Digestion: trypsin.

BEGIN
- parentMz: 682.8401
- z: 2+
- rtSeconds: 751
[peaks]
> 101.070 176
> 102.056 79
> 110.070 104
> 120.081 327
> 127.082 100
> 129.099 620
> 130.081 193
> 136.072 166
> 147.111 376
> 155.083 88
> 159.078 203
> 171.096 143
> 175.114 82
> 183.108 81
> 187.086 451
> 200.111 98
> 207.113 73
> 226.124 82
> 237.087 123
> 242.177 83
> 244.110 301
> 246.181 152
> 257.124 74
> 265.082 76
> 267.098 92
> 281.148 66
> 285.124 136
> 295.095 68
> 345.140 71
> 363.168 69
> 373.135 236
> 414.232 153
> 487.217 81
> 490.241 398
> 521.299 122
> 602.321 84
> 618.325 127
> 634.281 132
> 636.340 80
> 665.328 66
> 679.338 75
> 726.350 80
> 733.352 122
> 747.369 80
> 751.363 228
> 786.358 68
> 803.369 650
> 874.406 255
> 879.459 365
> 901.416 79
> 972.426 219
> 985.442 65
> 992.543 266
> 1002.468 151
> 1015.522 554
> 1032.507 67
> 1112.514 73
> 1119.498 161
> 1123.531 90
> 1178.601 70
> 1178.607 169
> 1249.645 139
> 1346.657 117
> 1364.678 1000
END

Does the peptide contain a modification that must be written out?
No, nothing to report.

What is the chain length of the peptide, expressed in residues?
13 residues long.

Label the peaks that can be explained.
y1 at 147.111, y2 at 246.181, y6 at 636.340, y7 at 751.363, y8 at 879.459, y9 at 992.543, y11 at 1178.607, y12 at 1249.645, b4 at 373.135, b10 at 972.426, b11 at 1119.498, y6-H2O at 618.325, y7-H2O at 733.352, a2 at 159.078, a4 at 345.140, prec at 1364.678, imm(E) at 102.056, imm(F) at 120.081

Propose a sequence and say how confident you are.
DAGEIKDDGAFVK, almost certain, 99%

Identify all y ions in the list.
y1, y2, y6, y7, y8, y9, y11 and y12.

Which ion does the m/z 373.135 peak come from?
The signal at m/z 373.135 is annotated b4: the first 4 residues (DAGE), charge 1+.

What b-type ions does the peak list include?
b4, b10 and b11.

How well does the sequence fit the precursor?
Expected m/z 682.8383; deviation +2.7 ppm.